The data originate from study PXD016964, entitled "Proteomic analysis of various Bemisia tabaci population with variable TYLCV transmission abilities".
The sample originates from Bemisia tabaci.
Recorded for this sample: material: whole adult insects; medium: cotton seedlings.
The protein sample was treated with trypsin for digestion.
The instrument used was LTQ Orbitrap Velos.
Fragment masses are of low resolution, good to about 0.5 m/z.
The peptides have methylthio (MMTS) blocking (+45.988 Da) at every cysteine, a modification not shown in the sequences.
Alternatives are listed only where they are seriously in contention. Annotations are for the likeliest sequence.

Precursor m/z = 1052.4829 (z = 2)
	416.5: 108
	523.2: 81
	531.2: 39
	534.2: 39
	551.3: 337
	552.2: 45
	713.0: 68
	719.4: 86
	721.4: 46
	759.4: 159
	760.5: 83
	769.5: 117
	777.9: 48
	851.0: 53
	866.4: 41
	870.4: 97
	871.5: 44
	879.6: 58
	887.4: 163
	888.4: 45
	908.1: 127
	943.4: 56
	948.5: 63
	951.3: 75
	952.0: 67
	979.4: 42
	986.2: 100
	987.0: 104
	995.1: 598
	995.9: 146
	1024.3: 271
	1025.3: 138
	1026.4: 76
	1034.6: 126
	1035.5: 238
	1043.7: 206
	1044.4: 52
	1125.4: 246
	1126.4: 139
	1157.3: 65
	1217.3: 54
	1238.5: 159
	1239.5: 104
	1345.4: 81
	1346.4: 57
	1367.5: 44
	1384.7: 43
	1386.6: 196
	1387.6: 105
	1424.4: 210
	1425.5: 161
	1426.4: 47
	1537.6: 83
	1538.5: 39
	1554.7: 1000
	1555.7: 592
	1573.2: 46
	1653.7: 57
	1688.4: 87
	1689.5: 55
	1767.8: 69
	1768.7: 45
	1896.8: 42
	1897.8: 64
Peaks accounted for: y4 = 531.2 | y6 +NN = 759.4 | y7 +Q = 887.4 | y8 +H = 1024.3 | y9 +T = 1125.4 | y10 +L = 1238.5 | y11 +E = 1367.5 | y12 +G = 1424.4 | y12²⁺ = 713.0 | y13 +L = 1537.6 | y13²⁺ = 769.5 | y14²⁺ +Y = 851.0 | y15²⁺ +G = 879.6 | y16²⁺ +G = 908.1 | y18²⁺ +SS = 995.1 | b9 = 866.4 | b10 +L = 979.4 | b12 +TH = 1217.3 | b13 +Q = 1345.4 | b16 +NND = 1688.4 | b8-H2O = 719.4 | y15-H2O²⁺ or y7-NH3 = 870.4 | p-H2O²⁺ = 1043.7 | y6 isotope = 760.5 | y7 isotope = 888.4 | y8 isotope = 1025.3 | y9 isotope = 1126.4 | y10 isotope = 1239.5 | b13 isotope = 1346.4 | y12 isotope = 1425.5 | y13 isotope = 1538.5 | b16 isotope = 1689.5
Proposed peptides:
* DSSGGYLGELTHQNNDLQR (prob. 0.99)
Formula: C86H134N28O34
Theoretical neutral mass: 2102.9617 Da
Taxon: Bemisia tabaci
Precursor neutral mass: 2102.951 Da